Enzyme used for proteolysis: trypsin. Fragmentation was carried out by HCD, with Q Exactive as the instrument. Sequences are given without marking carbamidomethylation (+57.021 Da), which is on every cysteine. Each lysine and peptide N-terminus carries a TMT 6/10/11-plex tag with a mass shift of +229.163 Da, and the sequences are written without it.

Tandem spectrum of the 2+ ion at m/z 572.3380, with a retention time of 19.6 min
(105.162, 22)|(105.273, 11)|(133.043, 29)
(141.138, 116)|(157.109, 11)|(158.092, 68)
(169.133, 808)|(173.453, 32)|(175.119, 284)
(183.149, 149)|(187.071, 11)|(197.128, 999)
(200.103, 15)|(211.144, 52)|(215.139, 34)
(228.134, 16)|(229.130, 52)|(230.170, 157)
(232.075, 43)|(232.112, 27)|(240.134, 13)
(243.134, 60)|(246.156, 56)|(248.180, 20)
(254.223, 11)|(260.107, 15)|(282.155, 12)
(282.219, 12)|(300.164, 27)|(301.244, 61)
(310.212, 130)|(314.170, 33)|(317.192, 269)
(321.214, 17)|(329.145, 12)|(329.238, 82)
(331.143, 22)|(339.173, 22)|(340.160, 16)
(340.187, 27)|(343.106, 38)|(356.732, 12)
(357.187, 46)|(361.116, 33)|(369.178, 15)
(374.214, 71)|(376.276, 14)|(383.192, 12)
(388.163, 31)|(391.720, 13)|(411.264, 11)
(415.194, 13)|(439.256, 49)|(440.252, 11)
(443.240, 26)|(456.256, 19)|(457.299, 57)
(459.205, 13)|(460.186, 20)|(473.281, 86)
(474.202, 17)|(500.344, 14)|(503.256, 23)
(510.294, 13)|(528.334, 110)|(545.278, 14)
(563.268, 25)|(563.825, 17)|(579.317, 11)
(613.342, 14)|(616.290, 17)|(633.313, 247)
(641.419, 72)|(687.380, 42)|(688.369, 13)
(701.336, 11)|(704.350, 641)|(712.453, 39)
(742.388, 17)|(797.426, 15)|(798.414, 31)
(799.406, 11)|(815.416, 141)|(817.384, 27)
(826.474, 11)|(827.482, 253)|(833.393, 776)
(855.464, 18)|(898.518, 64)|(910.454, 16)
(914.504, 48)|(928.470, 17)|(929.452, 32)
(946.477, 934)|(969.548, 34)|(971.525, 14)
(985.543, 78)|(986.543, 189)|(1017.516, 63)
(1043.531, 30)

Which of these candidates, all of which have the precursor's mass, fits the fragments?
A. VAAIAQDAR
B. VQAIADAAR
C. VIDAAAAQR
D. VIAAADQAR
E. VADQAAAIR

(B)
Totals of matched b and y ions: 5 for A, 13 for B, 4 for C, 6 for D and 3 for E.

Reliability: high, 99%
Matched peaks: y1-H2O (157.11) | y1-NH3 (158.09) | y1 (175.12) | y2-NH3 (229.13) | cleaved tag (230.17) | y2 (246.16) | y3-NH3 (300.16) | a1 (301.24) | y3 (317.19) | b1 (329.24) | y4-NH3 (415.19) | b2 (457.30) | a3 (500.34) | y5 (503.26) | b3 (528.33) | parent-NH3(2+) (563.83) | b4 (641.42) | y7 (687.38) | b5 (712.45) | y8-H2O (797.43) | y8-NH3 (798.41) | b6 (827.48) | b7 (898.52) | b8 (969.55)